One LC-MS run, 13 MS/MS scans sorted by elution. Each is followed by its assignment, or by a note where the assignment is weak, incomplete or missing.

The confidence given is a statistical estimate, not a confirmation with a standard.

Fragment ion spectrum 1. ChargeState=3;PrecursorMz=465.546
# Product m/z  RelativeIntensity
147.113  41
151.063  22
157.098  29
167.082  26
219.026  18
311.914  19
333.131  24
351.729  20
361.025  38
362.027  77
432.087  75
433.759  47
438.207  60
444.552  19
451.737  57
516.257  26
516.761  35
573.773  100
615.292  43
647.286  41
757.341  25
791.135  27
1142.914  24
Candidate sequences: {"TM[+15.9949]DELRENNEK": 0.95}
Protein: SNF7 family protein (EHI_169820, C4M1A5)
Residues whose order the peaks leave open: L5-E10
Explained peaks: 147.11: y1 | 451.74: y7++ | 516.26: y8++ | 573.77: y9++ | 647.29: y10++ | 615.29: y10-CH4SO++

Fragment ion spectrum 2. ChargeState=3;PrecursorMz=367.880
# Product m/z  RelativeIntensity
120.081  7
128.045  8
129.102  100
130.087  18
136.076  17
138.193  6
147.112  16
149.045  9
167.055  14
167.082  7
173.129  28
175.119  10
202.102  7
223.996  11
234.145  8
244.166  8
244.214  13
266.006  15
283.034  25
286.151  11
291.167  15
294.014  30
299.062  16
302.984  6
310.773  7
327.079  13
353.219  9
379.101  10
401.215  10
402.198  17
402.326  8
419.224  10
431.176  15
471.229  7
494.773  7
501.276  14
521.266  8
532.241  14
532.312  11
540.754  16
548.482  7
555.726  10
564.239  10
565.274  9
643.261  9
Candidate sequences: {"IKQEALQGSK": 0.98}
Protein: Diaphanous protein, homolog 1, putative (EHI_118260, C4LZ08)
Residues whose order the peaks leave open: K2-A5
Explained peaks: 147.11: y1 | 234.15: y2 | 291.17: y3 | 419.22: y4 | 532.31: y5 | 494.77: y9++ | 129.10: y1-H2O | 130.09: y1-NH3 | 401.22: y4-H2O | 402.20: y4-NH3 | 353.22: b3-NH3

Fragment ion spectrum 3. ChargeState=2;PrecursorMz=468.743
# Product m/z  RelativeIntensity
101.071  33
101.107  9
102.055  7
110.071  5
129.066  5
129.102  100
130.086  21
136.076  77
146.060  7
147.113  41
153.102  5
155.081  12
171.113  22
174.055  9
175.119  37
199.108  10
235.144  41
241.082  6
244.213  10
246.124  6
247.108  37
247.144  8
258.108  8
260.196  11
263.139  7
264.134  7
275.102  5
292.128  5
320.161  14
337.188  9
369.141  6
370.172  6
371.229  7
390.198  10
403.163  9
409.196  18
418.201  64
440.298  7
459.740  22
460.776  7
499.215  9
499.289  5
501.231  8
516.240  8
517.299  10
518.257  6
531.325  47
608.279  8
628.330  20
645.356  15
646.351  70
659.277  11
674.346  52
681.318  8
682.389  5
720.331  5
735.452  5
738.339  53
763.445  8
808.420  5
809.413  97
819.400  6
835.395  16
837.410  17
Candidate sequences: {"QYQEQLK": 0.90}
Protein: AIG1-type G domain-containing protein (EHI_144390, C4MB60)
Residues whose order the peaks leave open: E4-Q5
Explained peaks: 147.11: y1 | 260.20: y2 | 517.30: y4 | 645.36: y5 | 808.42: y6 | 292.13: b2 | 129.10: y1-H2O | 130.09: y1-NH3 | 371.23: y3-NH3 | 499.29: y4-H2O | 628.33: y5-NH3 | 275.10: b2-NH3 | 403.16: b3-NH3 | 659.28: b5-H2O | 101.07: a1 | 264.13: a2 | 459.74: parent-H2O++ | 101.11: immonium K | 102.06: immonium E | 136.08: immonium Y

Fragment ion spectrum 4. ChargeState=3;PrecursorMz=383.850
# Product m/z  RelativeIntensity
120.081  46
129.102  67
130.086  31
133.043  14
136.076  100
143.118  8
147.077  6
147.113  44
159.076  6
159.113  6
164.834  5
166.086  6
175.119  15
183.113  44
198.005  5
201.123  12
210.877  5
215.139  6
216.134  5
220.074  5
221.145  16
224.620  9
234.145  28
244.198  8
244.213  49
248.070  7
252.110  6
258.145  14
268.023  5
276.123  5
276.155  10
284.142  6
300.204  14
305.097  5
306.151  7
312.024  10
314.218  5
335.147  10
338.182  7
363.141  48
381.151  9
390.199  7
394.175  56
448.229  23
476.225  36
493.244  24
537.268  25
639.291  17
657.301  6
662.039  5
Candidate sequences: {"ENHIYVC[+57.0215]SK": 0.95}
Protein: Uncharacterized protein (EHI_177440, C4LY47)
Residues whose order the peaks leave open: E1-H3, I4-Y5
Explained peaks: 147.11: y1 | 234.15: y2 | 394.18: y3 | 493.24: y4 | 381.15: b3 | 657.30: b5 | 129.10: y1-H2O | 130.09: y1-NH3 | 216.13: y2-H2O | 363.14: b3-H2O | 476.23: b4-H2O | 639.29: b5-H2O | 220.07: internal-C[+57.0215]S-CO | 248.07: internal-C[+57.0215]S | 252.11: internal-NH | 133.04: immonium C(cam) | 136.08: immonium Y

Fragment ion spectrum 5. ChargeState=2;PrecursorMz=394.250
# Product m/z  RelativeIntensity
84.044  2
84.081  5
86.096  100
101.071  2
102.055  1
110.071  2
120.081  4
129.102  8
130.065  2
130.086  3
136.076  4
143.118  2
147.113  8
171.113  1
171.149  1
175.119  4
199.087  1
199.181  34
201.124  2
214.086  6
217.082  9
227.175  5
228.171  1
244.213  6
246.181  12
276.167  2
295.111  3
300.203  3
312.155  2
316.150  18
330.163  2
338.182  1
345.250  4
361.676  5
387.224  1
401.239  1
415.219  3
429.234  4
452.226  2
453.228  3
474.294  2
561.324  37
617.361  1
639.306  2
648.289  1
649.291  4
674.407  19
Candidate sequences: {"IISEVVK": 0.98}
Protein: Fe-hydrogenase, putative (EHI_005060, A0A8U0WQ60)
Residues whose order the peaks leave open: none
Explained peaks: 147.11: y1 | 246.18: y2 | 345.25: y3 | 474.29: y4 | 561.32: y5 | 674.41: y6 | 227.18: b2 | 129.10: y1-H2O | 130.09: y1-NH3 | 228.17: y2-H2O | 199.18: a2 | 201.12: internal-IS | 217.08: internal-SE | 312.16: internal-ISE-H2O | 316.15: internal-SEV | 330.16: internal-ISE | 415.22: internal-SEVV | 429.23: internal-ISEV | 84.04: immonium E-H2O | 84.08: immonium K-NH3 | 86.10: immonium L/I | 102.06: immonium E

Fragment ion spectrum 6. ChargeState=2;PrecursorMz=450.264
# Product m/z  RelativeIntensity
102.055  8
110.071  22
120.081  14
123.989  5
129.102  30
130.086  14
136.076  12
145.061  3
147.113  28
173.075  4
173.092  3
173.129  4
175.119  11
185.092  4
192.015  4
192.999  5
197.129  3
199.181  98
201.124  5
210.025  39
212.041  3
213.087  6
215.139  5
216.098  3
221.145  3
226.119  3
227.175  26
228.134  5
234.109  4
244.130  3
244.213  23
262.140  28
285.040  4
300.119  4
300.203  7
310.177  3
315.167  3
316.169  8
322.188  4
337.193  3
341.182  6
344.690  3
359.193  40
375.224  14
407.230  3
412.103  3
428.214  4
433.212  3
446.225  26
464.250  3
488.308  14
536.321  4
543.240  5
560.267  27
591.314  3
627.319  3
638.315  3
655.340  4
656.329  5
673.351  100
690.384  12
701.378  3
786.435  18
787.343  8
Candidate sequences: {"LLSINPDK": 0.40, "IIISPNDK": 0.30, "IIISNPDK": 0.10, "none of these": 0.20}
Explained peaks (first sequence): 147.11: y1 | 262.14: y2 | 359.19: y3 | 673.35: y6 | 786.44: y7 | 227.18: b2 | 129.10: y1-H2O | 130.09: y1-NH3 | 244.13: y2-H2O | 341.18: y3-H2O | 655.34: y6-H2O | 656.33: y6-NH3 | 199.18: a2 | 173.13: internal-LS-CO | 185.09: internal-PD-CO | 201.12: internal-LS | 213.09: internal-PD | 228.13: internal-IN | 315.17: internal-SIN

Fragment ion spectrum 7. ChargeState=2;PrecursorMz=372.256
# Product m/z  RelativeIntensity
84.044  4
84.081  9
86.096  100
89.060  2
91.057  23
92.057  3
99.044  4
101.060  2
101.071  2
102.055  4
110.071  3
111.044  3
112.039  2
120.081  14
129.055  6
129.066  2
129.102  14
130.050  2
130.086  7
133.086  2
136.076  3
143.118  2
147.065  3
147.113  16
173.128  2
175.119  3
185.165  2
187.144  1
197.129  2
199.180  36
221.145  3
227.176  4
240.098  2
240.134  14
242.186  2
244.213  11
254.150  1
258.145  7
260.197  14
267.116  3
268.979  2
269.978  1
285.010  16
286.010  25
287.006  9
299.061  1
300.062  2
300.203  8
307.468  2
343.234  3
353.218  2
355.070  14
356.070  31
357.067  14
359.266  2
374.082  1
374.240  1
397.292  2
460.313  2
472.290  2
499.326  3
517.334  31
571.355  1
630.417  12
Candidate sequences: {"LIGTVIK": 0.65, "IIGTVLK": 0.30}
Explained peaks (first sequence): 147.11: y1 | 260.20: y2 | 359.27: y3 | 460.31: y4 | 517.33: y5 | 630.42: y6 | 227.18: b2 | 129.10: y1-H2O | 130.09: y1-NH3 | 242.19: y2-H2O | 499.33: y5-H2O | 199.18: a2 | 240.13: internal-GTV-H2O | 258.15: internal-GTV | 84.08: immonium K-NH3 | 86.10: immonium L/I

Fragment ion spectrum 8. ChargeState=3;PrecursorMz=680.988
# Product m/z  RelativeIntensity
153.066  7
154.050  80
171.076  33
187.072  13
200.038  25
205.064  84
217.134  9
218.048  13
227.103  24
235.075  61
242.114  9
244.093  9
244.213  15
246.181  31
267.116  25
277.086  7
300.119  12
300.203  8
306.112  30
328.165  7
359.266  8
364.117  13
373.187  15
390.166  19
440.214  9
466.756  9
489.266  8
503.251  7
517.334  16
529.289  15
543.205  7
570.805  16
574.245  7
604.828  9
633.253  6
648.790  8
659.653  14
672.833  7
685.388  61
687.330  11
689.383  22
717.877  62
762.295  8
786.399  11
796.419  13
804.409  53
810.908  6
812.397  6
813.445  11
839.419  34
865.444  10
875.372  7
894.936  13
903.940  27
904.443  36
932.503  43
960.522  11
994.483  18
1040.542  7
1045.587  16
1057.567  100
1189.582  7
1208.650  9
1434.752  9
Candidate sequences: {"EENIFHEHTSEVERER": 0.55, "SM[+15.9949]EGGEPEYIKNGDSALVK picked at isotope +1": 0.20, "none of these": 0.25}
Explained peaks (first sequence): 904.44: y7 | 503.25: y8++
Looks chimeric with: M[+15.9949]GTPFQPVNEVK (2+), giving 205.06: b2 | 246.18: y2 | 306.11: b3 | 489.27: y4 | 685.39: y6 | 813.45: y7 | 1057.57: y9

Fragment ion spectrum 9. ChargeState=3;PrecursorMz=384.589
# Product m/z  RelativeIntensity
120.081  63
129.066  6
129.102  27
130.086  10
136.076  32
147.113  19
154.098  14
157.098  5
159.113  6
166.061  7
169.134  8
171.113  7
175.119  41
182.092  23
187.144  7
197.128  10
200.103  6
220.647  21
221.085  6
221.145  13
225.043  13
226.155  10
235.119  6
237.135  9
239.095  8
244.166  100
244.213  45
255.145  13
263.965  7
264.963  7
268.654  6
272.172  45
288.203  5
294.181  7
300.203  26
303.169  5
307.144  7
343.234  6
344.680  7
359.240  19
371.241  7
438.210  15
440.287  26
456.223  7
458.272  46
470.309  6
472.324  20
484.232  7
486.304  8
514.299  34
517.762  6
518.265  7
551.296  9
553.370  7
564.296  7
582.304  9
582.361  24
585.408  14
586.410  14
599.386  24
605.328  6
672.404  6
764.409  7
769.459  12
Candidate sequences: {"LPKEVILAIR": 0.80, "none of these": 0.20}
Explained peaks: 175.12: y1 | 288.20: y2 | 359.24: y3 | 472.32: y4 | 585.41: y5

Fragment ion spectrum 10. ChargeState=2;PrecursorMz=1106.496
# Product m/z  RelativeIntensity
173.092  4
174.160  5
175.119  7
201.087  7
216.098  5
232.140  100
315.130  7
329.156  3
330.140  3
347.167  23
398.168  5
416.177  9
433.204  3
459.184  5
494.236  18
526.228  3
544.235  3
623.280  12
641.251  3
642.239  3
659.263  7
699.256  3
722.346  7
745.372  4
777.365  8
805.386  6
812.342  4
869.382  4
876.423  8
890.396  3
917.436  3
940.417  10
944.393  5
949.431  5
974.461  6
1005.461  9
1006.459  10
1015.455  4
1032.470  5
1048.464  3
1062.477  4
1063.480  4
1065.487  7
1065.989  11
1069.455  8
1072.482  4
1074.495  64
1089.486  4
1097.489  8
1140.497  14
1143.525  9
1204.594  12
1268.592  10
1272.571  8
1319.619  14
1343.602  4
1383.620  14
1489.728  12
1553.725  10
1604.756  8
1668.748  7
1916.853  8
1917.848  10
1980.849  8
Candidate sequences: {"AENTQDGIDKAEAM[+15.9949]VEFNGR picked at isotope +1": 0.90}
Residues whose order the peaks leave open: A1-E2, G7-D9, M14-N18
Explained peaks: 175.12: y1 | 232.14: y2 | 201.09: b2 | 315.13: b3 | 416.18: b4 | 544.24: b5 | 659.26: b6 | 944.39: b9 | 1072.48: b10 | 1143.53: b11 | 1272.57: b12 | 1343.60: b13 | 329.16: y3-NH3 | 398.17: b4-H2O | 526.23: b5-H2O | 641.25: b6-H2O | 642.24: b6-NH3 | 699.26: b7-NH3 | 812.34: b8-NH3 | 173.09: a2 | 1097.49: parent-NH3++ | 459.18: internal-NTQD

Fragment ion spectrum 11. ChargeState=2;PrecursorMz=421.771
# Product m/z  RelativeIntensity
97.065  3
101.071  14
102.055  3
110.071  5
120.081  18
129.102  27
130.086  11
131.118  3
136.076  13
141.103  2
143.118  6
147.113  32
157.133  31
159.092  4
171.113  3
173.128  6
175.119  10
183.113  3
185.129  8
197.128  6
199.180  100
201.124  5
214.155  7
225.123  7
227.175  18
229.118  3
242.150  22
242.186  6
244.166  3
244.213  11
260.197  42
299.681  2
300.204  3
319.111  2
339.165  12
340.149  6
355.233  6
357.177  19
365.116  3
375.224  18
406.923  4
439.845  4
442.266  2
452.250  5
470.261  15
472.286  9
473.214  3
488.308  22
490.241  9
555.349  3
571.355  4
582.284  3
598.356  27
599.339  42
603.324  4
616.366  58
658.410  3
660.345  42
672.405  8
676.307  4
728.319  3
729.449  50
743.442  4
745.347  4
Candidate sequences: {"IIQLDLK": 0.95}
Protein: Vacuolar sorting protein 26, putative (EHI_010730, C4LYW0)
Residues whose order the peaks leave open: none
Explained peaks: 147.11: y1 | 260.20: y2 | 375.22: y3 | 488.31: y4 | 616.37: y5 | 729.45: y6 | 227.18: b2 | 355.23: b3 | 129.10: y1-H2O | 130.09: y1-NH3 | 242.19: y2-H2O | 598.36: y5-H2O | 599.34: y5-NH3 | 299.68: y5-H2O++ | 199.18: a2 | 201.12: internal-LD-CO | 229.12: internal-LD | 357.18: internal-QLD | 470.26: internal-IQLD | 101.07: immonium Q
Looks chimeric with: ALGLWER (2+), giving 175.12: y1 | 185.13: b2 | 242.15: b3 | 490.24: y3 | 603.32: y4 | 660.35: y5

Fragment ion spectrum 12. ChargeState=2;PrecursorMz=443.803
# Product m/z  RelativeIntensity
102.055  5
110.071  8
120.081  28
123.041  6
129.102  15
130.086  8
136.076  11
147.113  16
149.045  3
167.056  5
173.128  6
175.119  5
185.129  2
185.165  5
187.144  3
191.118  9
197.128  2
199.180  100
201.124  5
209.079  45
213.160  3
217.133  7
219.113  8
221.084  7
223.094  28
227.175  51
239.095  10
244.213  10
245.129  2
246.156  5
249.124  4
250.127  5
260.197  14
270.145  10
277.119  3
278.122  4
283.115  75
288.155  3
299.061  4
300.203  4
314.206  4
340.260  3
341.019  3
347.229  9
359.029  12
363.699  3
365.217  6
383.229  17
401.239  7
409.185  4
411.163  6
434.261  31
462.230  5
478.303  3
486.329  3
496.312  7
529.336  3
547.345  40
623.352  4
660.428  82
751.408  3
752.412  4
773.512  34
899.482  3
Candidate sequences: {"ILIISSIK": 0.99}
Protein: Signal recognition particle subunit SRP72 (EHI_131200, C4LXI8)
Residues whose order the peaks leave open: none
Explained peaks: 147.11: y1 | 260.20: y2 | 347.23: y3 | 434.26: y4 | 547.35: y5 | 660.43: y6 | 773.51: y7 | 227.18: b2 | 340.26: b3 | 129.10: y1-H2O | 130.09: y1-NH3 | 529.34: y5-H2O | 199.18: a2 | 173.13: internal-IS-CO | 201.12: internal-IS | 270.15: internal-ISS-H2O | 288.16: internal-ISS | 314.21: internal-IIS | 401.24: internal-IISS

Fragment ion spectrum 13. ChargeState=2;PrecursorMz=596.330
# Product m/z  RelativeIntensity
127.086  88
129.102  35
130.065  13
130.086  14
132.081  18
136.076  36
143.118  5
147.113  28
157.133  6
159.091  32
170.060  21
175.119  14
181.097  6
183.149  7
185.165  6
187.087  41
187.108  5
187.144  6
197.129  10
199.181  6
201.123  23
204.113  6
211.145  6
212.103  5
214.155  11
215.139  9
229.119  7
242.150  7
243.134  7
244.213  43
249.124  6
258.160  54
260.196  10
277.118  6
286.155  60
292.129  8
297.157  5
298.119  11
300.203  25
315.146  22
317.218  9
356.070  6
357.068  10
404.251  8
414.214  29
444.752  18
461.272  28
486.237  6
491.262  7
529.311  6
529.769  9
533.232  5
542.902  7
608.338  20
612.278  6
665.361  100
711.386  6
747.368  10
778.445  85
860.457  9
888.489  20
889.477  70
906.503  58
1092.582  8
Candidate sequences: {"VWQIGFGSGLK": 0.99}
Protein: 3-ketoacyl-CoA synthase (EHI_111000, C4M5I2)
Residues whose order the peaks leave open: none
Explained peaks: 147.11: y1 | 260.20: y2 | 317.22: y3 | 404.25: y4 | 461.27: y5 | 608.34: y6 | 665.36: y7 | 778.45: y8 | 906.50: y9 | 1092.58: y10 | 286.16: b2 | 414.21: b3 | 129.10: y1-H2O | 130.09: y1-NH3 | 888.49: y9-H2O | 889.48: y9-NH3 | 444.75: y9-H2O++ | 258.16: a2 | 214.16: internal-QI-CO | 242.15: internal-QI | 292.13: internal-FGS | 315.15: internal-WQ | 159.09: immonium W

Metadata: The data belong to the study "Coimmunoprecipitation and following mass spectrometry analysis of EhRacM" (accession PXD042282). The sample was obtained from Entamoeba histolytica HM-1:IMSS. Conditions of this sample: strain: HM-1:IMSS; material: trophozoites; genotype: HA-EhRacM overexpression; treatment: DSP crosslinking; medium: BIS medium; extract: anti-HA co-immunoprecipitation eluate. The peptides result from digestion with trypsin. The instrument was Orbitrap Fusion Lumos.